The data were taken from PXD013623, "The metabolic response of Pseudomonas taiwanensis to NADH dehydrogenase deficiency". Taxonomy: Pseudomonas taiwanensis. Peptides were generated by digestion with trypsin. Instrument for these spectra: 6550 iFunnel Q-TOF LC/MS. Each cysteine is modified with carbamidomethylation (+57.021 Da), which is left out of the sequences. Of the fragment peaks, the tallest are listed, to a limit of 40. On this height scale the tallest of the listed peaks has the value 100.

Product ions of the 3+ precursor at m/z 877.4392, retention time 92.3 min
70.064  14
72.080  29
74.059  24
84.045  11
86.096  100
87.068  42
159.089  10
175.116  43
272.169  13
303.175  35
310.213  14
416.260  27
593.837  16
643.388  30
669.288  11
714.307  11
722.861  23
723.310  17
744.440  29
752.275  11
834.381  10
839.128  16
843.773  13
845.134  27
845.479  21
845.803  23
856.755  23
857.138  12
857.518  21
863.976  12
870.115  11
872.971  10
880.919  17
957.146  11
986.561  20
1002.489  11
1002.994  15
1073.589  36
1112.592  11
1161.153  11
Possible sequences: {"NANDGNSITQTAEGALSEITNILQR": "highly likely"}
PTMs: none; Elemental formula: C107H180N34O43; Theoretical neutral mass: 2629.2944 Da; Mass error: +0.5 ppm; Matched intensity: 47%; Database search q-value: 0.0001; From protein: Flagellin (HU747_17445, A0ABR6VA29)
Fragment matches: 86.10 Imm-L/I, 175.12 y1, 1073.59 y9, 303.18 y2, 643.39 y5, 744.44 y6, 416.26 y3, 74.06 Imm-T, 857.52 y7, 986.56 y8, 593.84 y10^2, 84.05 Imm-E-18